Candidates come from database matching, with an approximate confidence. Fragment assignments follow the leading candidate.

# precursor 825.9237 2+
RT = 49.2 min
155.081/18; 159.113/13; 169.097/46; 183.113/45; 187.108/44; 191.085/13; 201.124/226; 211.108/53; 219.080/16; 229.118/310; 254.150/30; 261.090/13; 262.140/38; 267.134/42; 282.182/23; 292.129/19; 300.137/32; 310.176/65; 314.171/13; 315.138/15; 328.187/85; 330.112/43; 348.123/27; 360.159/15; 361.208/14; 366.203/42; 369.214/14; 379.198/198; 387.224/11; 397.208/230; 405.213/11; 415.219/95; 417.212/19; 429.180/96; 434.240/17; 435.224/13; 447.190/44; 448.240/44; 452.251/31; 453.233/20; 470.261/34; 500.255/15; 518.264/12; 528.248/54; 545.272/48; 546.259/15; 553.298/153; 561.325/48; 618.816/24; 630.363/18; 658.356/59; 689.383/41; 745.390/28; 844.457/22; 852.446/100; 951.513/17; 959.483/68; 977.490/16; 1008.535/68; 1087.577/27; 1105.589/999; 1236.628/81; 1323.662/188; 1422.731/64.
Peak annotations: 262.140 is y2 +DK | 361.208 is y3 +V | 448.240 is y4 +S | 561.325 is y5 +L | 689.383 is y6 +Q | 852.446 is y7 +Y | 951.513 is y8 +V | 1008.535 is y9 +G | 1105.589 is y10 +P | 553.298 is y10^2 | 1236.628 is y11 +M | 618.816 is y11^2 | 1323.662 is y12 +S | 1422.731 is y13 +V | 229.118 is b2 +EV | 328.187 is b3 +V | 415.219 is b4 +S | 546.259 is b5 +M | 1087.577 is y10-18 | 211.108 is b2-18 | 310.176 is b3-18 | 397.208 is b4-18 | 528.248 is b5-18 | 201.124 is a2 | 387.224 is a4 | 518.264 is a5 | 155.081 is internal PG | 159.113 is internal VS-28 | 169.097 is internal VS-18 | 187.108 is internal VS | 191.085 is internal SM-28 | 219.080 is internal SM | 254.150 is internal PGV | 292.129 is internal YQ | 405.213 is internal YQL | 417.212 is internal PGVY | 545.272 is internal PGVYQ | 658.356 is internal PGVYQL
Proposed sequence: EVVSMPGVYQLSVDK - 99%
Modified residues: none; Molecular formula: C73H119N17O24S; Share of listed intensity explained: 78%; Bond coverage: 12 of 14; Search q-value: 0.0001

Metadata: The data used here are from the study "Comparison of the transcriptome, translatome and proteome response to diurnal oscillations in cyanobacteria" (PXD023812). The biological material was derived from Synechocystis sp. PCC 6803 substr. GT-I. The sample: strain: PCC 6803 substrain GT-I; material: cells; medium: BG-11; setting: turbidostat photobioreactor, artificial day-night light regime, 7% CO2. The proteins were cleaved with trypsin. The spectra come from Q Exactive HF, and fragmentation was by HCD.